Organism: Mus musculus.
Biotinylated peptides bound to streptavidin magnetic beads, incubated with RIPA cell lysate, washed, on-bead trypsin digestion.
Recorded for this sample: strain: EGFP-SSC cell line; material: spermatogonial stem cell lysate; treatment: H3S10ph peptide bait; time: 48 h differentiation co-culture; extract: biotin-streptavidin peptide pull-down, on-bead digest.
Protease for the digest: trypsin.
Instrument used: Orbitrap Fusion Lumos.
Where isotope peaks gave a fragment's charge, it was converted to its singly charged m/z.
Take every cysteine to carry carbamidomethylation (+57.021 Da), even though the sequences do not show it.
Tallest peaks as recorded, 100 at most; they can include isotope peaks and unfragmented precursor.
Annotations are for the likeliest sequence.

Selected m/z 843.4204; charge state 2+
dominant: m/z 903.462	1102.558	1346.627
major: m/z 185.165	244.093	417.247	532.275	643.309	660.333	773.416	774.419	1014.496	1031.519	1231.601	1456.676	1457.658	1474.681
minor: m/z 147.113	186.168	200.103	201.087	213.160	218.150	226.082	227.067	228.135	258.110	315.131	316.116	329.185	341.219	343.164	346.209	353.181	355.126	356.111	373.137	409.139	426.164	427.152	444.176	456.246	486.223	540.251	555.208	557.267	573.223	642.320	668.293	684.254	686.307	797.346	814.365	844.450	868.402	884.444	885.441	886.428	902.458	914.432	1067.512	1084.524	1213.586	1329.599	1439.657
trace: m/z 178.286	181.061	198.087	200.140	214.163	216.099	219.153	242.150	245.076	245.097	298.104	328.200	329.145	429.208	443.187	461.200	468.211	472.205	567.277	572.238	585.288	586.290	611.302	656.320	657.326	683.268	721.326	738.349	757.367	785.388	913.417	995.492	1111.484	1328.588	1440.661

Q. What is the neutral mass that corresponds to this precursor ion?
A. (m/z − 1.00728) × 2 = 1684.826 Da.

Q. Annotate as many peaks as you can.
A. 147.11 is y1, 218.15 is y2, 346.21 is y3, 417.25 is y4, 532.28 is y5, 660.33 is y6, 773.42 is y7, 902.46 is y8, 213.16 is b2, 341.22 is b3, 456.25 is b4, 585.29 is b5, 656.32 is b6, 200.14 is y2-H2O, 328.20 is y3-H2O, 329.19 is y3-NH3, 642.32 is y6-H2O, 643.31 is y6-NH3, 884.44 is y8-H2O, 885.44 is y8-NH3, 1084.52 is y10-NH3, 1328.59 is y12-NH3, 567.28 is b5-H2O, 185.17 is a2, 298.10 is internal DEA-H2O, 315.13 is internal QDA, 316.12 is internal DEA, 329.15 is internal EAQ, 343.16 is internal VQD, 355.13 is internal QDE-H2O, 373.14 is internal QDE, 443.19 is internal QDAQ, 444.18 is internal QDEA, 472.21 is internal VQDE, 486.22 is internal ELQD, 186.17 is a2 13C, 214.16 is b2 13C, 219.15 is y2 13C

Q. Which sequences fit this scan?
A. LVQDEAQELQDAQAK (confident, 99%)

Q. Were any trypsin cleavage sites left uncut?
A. No missed cleavages.

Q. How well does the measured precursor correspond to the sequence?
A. The m/z calculates to 843.4207, so the error is -0.3 ppm.